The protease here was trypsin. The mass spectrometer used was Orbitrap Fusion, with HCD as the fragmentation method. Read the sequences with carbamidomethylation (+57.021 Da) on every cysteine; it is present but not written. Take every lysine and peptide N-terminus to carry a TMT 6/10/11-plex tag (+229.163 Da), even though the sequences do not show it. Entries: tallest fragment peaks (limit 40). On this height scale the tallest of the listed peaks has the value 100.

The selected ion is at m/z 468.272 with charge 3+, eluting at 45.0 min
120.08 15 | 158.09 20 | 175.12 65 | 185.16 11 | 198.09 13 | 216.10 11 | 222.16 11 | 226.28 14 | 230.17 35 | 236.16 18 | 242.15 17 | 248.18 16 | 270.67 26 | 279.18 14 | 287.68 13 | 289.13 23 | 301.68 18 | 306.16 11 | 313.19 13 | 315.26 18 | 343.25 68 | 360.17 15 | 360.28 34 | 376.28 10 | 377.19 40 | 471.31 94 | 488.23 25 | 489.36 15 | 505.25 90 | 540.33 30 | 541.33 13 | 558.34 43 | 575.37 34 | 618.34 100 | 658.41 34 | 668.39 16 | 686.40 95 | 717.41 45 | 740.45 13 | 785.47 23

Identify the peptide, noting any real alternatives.
- LQSQVLQAMR (0.99)

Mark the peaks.
175.12 [y(1)] | 306.16 [y(2)] | 377.19 [y(3)] | 505.25 [y(4)] | 618.34 [y(5)] | 717.41 [y(6)] | 343.25 [b(1)] | 471.31 [b(2)] | 558.34 [b(3)] | 686.40 [b(4)] | 785.47 [b(5)] | 158.09 [y(1)-NH3] | 289.13 [y(2)-NH3] | 360.17 [y(3)-NH3] | 488.23 [y(4)-NH3] | 540.33 [b(3)-H2O] | 668.39 [b(4)-H2O] | 315.26 [a(1)] | 658.41 [a(4)] | 198.09 [int(QS-H2O)] | 216.10 [int(QS)] | 242.15 [int(LQ)] | 313.19 [int(LQA)] | 230.17 [tag ion]

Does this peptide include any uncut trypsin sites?
No site was missed.

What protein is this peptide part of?
NADH dehydrogenase [ubiquinone] 1 alpha subcomplex assembly factor 3 (NDUFAF3, Q9BU61), residues 126 to 135.

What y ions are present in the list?
y1, y2, y3, y4, y5 and y6.

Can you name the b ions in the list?
b1, b2, b3, b4 and b5.